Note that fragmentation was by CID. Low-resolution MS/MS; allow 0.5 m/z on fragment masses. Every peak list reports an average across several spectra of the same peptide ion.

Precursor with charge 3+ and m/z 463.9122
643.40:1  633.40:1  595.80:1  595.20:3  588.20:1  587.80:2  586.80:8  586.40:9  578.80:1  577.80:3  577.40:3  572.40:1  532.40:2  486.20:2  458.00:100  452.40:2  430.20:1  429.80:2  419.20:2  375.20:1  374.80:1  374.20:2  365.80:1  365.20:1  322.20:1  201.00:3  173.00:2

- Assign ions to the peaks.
  y4 = 419.20, y7 2+ +NTL = 374.20, y11 2+ = 595.20, b8 2+ = 429.80, y11-H2O 2+ = 586.40, b11-H2O 2+ = 577.80, precursor-H2O 3+ = 458.00

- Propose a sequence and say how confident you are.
  SIEELANTLNSAK (very high, 99%)

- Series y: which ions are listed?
  y4, y7 and y11.

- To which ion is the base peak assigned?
  mz=458.00; ion=precursor-H2O 3+; description=the whole peptide after loss of water

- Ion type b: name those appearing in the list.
  b8.

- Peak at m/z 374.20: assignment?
  Ion: y7 2+. m/z: 374.20. Corresponds to the last 7 residues (NTLNSAK), charge 2+.